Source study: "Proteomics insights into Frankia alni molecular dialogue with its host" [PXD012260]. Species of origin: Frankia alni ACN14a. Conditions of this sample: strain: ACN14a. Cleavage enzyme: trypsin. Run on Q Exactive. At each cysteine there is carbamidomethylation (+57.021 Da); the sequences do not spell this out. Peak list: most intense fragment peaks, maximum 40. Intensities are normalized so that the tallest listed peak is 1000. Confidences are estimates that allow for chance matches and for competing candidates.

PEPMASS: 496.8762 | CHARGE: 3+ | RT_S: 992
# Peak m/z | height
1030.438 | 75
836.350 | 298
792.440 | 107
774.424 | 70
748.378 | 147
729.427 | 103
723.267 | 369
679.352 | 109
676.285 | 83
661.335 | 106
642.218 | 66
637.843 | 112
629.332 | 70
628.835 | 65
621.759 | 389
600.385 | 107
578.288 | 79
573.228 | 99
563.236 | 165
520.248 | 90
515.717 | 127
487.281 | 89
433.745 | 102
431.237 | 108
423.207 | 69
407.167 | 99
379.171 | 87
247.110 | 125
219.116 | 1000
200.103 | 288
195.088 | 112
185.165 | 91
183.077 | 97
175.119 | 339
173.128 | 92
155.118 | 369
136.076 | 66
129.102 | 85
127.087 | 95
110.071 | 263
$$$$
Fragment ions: y1 175.12, y5 563.24, y6 723.27, y7 836.35, y9 1030.44, y9++ 515.72, y10++ 573.23, y11++ 621.76, b2 247.11, a2 219.12, GH internal 195.09, PDGH internal 407.17, PDGHL internal 520.25, imm H 110.07
Call: M[Oxidation]VPDGHLCGCGNR (confidence 99%)
Bond coverage: 7 of 12; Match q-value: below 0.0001; Source protein: Glucokinase (FRAAL5091, Q0RFL1); Species: Frankia alni; Neutral mass: 1487.607 Da